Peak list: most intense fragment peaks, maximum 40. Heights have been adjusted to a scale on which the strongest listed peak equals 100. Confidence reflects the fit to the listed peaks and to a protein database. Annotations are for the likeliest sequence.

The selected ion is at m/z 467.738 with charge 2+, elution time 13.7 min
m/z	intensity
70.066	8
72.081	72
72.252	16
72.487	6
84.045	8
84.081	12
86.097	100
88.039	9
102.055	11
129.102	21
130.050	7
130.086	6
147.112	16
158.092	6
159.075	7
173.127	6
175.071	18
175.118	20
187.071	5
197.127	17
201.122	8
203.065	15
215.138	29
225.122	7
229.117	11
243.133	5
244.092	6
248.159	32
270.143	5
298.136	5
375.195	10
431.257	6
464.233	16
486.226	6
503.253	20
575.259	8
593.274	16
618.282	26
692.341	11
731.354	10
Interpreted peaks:
147.112,y1 +K
248.159,y2 +T
464.233,y4 +TD
593.274,y5 +E
692.341,y6 +V
243.133,b2 +EL
129.102,y1-H2O
130.086,y1-NH3
575.259,y5-H2O
225.122,b2-H2O
102.055,a1
215.138,a2
201.122,int VE-CO
229.117,int VE
72.081,imm. V
84.045,imm. E-H2O
84.081,imm. K-NH3
86.097,imm. L/I
88.039,imm. D
Leading candidate: ELVETDTK [99%]
Mods: none
Calculated monoisotopic mass: 933.4655 Da
Bond coverage: 5 of 7
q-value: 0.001
Species: Nitrospira moscoviensis

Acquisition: In terms of species, the sample is from Nitrospira moscoviensis. Conditions of this sample: run type: fraction series; strain: M-1; genome: NZ_CP011801.1; material: cells; medium: NOB mineral salts medium with nitrite; setting: membrane bioreactor, steady state; extract: soluble protein fraction, high pH reversed-phase fractionated; fraction: high pH fraction 1. Digestion of the proteins employed trypsin. The instrument in this experiment was Q Exactive.